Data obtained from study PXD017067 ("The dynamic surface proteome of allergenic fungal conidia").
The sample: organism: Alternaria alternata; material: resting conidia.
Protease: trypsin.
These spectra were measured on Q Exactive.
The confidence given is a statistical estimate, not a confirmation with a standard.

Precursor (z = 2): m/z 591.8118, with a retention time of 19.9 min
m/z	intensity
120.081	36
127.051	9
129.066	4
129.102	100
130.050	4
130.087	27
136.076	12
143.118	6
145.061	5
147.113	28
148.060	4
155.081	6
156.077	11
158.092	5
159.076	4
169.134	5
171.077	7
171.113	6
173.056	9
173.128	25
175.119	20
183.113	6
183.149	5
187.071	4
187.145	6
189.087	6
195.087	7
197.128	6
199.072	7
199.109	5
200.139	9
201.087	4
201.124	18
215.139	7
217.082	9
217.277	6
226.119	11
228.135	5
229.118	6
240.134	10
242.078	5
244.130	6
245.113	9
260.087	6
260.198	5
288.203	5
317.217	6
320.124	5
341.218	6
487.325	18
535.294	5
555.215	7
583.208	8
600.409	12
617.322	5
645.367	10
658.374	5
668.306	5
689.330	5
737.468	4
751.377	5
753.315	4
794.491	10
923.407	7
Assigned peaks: 147.11 (y1), 260.20 (y2), 317.22 (y3), 487.33 (y5), 600.41 (y6), 737.47 (y7), 794.49 (y8), 173.06 (b2), 260.09 (b3), 583.21 (b6), 753.32 (b8), 129.10 (y1-H2O), 130.09 (y1-NH3), 242.08 (b3-H2O), 145.06 (a2), 555.22 (a6), 228.14 (internal-GLG), 341.22 (internal-IGLG)
Assignment: GDSEGHIGLGIK [0.99]
Calculated monoisotopic mass: 1181.6041 Da | Mass error: +4.2 ppm | Share of listed intensity explained: 42% | Backbone bonds with an ion: 10 of 11 | Observed mass: 1181.609 Da | Stretches of unproven order: G1-D2